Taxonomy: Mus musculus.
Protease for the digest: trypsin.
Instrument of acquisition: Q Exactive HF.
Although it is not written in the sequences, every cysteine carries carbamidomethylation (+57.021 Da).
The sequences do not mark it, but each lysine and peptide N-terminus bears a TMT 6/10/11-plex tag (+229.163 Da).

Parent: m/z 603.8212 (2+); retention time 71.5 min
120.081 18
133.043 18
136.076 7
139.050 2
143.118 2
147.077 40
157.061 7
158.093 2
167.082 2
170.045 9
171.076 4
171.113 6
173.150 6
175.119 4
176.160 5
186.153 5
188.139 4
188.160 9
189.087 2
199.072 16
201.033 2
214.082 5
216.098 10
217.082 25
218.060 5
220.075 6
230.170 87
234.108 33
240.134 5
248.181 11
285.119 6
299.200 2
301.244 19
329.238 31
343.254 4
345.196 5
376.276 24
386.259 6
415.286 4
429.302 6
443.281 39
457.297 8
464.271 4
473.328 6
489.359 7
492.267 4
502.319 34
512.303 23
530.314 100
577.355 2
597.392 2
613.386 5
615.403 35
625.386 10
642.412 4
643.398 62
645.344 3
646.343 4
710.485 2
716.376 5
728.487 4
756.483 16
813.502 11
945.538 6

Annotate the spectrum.
530.314 (b3), 230.170 (intact tag), 643.398 (b4), 147.077 (y1), 443.281 (b2), 615.403 (a4), 502.319 (a3), 234.108 (y2), 329.238 (b1), 217.082 (y2-NH3), 512.303 (b3-H2O), 301.244 (a1), 133.043 (C(cam) immonium), 756.483 (b5), 813.502 (b6), 216.098 (y2-H2O), 625.386 (b4-H2O), 171.113 (int. LG), 218.060 (int. GC), 415.286 (a2), 728.487 (a5), 143.118 (int. LG-CO)

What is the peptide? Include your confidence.
VNSILGCSQ
Assignment confidence: very high
Not ruled out: none in contention